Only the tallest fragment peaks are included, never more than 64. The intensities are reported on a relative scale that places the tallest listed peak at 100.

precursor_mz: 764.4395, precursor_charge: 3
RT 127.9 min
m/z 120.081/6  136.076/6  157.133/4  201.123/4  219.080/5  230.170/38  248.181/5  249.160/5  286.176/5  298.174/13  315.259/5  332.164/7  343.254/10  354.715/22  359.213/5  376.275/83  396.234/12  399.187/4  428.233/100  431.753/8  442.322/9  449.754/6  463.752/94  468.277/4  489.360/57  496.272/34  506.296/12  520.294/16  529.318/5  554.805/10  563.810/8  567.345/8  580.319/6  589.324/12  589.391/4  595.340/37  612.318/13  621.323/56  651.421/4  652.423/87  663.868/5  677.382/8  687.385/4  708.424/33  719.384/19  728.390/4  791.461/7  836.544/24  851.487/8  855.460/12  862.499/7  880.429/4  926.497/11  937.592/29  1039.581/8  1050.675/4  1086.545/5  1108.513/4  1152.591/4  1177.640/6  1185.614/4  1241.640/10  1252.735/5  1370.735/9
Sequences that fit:
#1 [+229.1629]-EHVLM[+15.9949]ALSDITAIYIK[+229.1629] - 0.99
Precursor error: -2.0 ppm
Matched intensity: 84%
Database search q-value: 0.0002
Observed mass: 2290.297 Da
Matched peaks:
136.076 → immonium Y
201.123 → int. LS
219.080 → int. M[+15.9949]A
230.170 → cleaved tag
286.176 → int. ITA
298.174 → b3^2
332.164 → int. LM[+15.9949]A
354.715 → b4^2
359.213 → b1
376.275 → y1
428.233 → b5^2
463.752 → b6^2
468.277 → a2
489.360 → y2
496.272 → b2
520.294 → b7^2
554.805 → b8-H2O^2
563.810 → b8^2
567.345 → a3
595.340 → b3
612.318 → b9-H2O^2
621.323 → b9^2
652.423 → y3
708.424 → b4
719.384 → b11-H2O^2
728.390 → b11^2
791.461 → b5-CH4SO
836.544 → y5
855.460 → b5
862.499 → b6-CH4SO
926.497 → b6
937.592 → y6
1039.581 → b7
1050.675 → y7
1177.640 → b9-CH4SO
1241.640 → b9
1252.735 → y9

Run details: The sample was prepared from Drosophila melanogaster. The sample: run type: fraction series; strain: w1118; material: thorax (skeletal muscle), male; mixed conditions: age 1 week and 8 weeks; fraction: 15. Enzymatic digestion was performed using trypsin. The fragmentation method was HCD, and the measurements were made on Orbitrap Fusion.